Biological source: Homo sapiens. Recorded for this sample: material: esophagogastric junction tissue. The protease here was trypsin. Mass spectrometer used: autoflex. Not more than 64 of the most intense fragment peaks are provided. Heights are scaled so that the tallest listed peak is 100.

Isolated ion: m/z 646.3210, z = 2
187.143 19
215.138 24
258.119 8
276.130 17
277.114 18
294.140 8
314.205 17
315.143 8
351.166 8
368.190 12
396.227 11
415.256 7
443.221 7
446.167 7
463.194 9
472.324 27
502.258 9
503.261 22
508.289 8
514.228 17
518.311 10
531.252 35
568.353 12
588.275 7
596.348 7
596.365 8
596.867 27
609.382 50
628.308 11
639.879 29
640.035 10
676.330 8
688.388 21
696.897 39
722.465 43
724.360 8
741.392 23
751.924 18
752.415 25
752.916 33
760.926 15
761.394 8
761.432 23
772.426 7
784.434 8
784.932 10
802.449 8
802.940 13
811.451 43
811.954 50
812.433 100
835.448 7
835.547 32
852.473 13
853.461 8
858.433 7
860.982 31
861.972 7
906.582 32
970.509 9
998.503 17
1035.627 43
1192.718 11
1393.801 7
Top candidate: NPVGYPLAWQF - 99%
PTMs: none; Chemical formula: C64H86N14O15; Theoretical neutral mass: 1290.6397 Da; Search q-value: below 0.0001; Protein match: Endoplasmic reticulum aminopeptidase 1 (ERAP1, Q9NZ08); Residues: 842-852; Order not fixed by the main ion series: N1-G4, Q10-F11
Annotated peaks:
812.433,b(8)
531.252,b(5)
741.392,b(7)
503.261,a(5)
277.114,y(2)-NH3
998.503,b(9)
514.228,b(5)-NH3
368.190,b(4)
628.308,b(6)
463.194,y(3)-NH3
970.509,a(9)
724.360,b(7)-NH3
761.394,y(6)
294.140,y(2)
351.166,b(4)-NH3
784.434,a(8)